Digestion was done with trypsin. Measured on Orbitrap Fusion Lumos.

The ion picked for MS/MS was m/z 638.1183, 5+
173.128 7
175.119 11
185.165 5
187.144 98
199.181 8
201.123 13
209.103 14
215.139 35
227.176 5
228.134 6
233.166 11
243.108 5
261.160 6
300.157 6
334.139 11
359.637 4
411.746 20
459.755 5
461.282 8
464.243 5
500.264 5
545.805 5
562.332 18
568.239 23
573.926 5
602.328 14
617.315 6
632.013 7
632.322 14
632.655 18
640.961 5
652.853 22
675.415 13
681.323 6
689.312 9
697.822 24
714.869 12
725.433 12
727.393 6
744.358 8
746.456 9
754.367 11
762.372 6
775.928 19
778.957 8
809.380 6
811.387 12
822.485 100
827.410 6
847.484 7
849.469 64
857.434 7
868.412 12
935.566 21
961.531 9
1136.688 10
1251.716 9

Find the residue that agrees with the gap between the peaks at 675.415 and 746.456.
A gap of 71.041 fits alanine (A), residue mass 71.037.

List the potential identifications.
HAETELNDAREQINNFTNQNTALTASKR
Estimated probability: 99%

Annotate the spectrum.
y1	175.119
b2	209.103
y4	461.282
y5	562.332
b5	568.239
y11(2+)	602.328
y12(2+)	652.853
y6	675.415
b6	681.323
b12-17(2+)	689.312
b12(2+)	697.822
y7	746.456
b13(2+)	754.367
b14(2+)	811.387
b15(2+)	868.412
y9	961.531

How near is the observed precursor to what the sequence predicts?
The calculated m/z is 638.1163, so the error is +3.2 ppm.